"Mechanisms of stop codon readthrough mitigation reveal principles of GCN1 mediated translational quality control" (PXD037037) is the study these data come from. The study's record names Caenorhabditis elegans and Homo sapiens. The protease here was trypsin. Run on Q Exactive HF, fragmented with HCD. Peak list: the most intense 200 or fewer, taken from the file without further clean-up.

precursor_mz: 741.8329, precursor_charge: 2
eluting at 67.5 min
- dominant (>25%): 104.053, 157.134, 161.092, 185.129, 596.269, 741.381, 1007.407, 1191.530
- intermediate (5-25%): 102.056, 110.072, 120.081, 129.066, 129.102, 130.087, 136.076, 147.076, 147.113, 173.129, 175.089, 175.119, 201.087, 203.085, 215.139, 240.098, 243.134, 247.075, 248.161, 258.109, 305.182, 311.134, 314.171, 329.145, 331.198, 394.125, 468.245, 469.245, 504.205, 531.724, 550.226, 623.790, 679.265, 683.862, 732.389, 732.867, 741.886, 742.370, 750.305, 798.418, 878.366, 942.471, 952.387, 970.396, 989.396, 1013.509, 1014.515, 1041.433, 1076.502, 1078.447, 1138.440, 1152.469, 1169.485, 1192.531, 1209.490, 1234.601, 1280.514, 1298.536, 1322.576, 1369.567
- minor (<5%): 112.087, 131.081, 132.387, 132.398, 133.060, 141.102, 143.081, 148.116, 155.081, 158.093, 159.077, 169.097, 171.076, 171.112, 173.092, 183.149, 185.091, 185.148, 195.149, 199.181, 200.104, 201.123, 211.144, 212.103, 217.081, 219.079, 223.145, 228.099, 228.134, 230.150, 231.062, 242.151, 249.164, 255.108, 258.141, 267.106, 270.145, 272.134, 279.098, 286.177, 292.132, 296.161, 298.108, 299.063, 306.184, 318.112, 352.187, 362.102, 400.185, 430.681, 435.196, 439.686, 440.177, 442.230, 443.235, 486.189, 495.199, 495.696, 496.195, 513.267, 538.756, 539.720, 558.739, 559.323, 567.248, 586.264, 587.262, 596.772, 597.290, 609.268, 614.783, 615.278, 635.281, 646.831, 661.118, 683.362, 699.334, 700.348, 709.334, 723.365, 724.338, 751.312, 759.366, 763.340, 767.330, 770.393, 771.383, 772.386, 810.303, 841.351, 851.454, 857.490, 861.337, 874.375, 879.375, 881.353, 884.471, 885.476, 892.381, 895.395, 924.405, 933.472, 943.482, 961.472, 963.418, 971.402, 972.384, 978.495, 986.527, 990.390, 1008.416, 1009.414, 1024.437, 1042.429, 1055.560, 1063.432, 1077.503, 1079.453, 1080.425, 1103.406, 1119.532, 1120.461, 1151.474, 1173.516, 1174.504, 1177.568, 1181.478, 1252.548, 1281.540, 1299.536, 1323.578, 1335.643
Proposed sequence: LAEQAERYDDMAA, 99%
Modifications: none | Elemental formula: C61H95N17O24S | Theoretical neutral mass: 1481.6457 Da | Intensity explained: 49% | Cleavages seen: 11 of 12 | Precursor neutral mass: 1481.651 Da
Fragment matches: E immonium 102.056, M immonium 104.053, R-NH3 immonium 112.087, Y immonium 136.076, y2-H2O 143.081, a2 157.134, y2 161.092, AE-CO internal 173.092, MA-CO internal 175.089, b2 185.129, QA internal 200.104, AE internal 201.087, MA internal 203.085, DM-CO internal 219.079, DD internal 231.062, EQ-H2O internal 240.098, DM internal 247.075, EQ internal 258.109, YD internal 279.098, a3 286.177, y3 292.132, b3-H2O 296.161, AEQ-H2O internal 311.134, b3 314.171, DMA internal 318.112, AEQ internal 329.145, DDM internal 362.102, YDD internal 394.125, AEQA internal 400.185, RYD internal 435.196, b4 442.230, b4 iso1 443.235, b5 513.267, b9^2 538.756, RYDD internal 550.226, b10-H2O^2 587.262, b10^2 596.269, b10^2 iso1 596.772, b7 798.418, y7 841.351, y8-H2O 952.387, b8 961.472, y8 970.396, y8 iso1 971.402, y9 1041.433, y9 iso1 1042.429, b9 1076.502, b9 iso1 1077.503, y10-H2O 1151.474, y10-NH3 1152.469, y10 1169.485, b10-H2O 1173.516, b10-NH3 1174.504, b10 1191.530, b10 iso1 1192.531, y11-H2O 1280.514, y11 1298.536, y11 iso1 1299.536, b11 1322.576, b11 iso1 1323.578, y12 1369.567